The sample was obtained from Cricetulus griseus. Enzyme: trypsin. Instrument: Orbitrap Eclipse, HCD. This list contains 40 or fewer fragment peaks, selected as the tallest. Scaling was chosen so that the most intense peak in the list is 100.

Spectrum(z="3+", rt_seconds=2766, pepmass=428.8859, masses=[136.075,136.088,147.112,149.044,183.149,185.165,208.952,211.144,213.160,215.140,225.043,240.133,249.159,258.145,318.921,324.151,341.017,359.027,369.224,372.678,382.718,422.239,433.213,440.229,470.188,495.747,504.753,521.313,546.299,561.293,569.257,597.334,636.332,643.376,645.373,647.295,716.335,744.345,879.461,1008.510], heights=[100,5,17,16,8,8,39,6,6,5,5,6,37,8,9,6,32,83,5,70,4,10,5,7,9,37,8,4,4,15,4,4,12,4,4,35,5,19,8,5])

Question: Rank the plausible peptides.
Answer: YIEDKDVFQK, probability 0.99

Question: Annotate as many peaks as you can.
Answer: [(136.075, "Y immonium"), (495.747, "y8-H2O^2"), (249.159, "a2"), (147.112, "y1"), (561.293, "y9^2"), (636.332, "y5"), (422.239, "y3"), (879.461, "y7"), (504.753, "y8^2"), (258.145, "y2-NH3"), (440.229, "y7^2"), (1008.510, "y8"), (521.313, "y4"), (382.718, "y6^2")]

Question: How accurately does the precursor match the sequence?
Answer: m/z calculated: 428.8872. Resulting error: -3.0 ppm.

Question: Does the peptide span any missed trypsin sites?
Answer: The number of missed sites is 1: after K5.

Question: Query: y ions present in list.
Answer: y1, y3, y4, y5, y6, y7, y8 and y9.

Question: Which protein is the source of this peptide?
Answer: Cullin-1 (Cul1, G3GXG0), residues 455 to 464.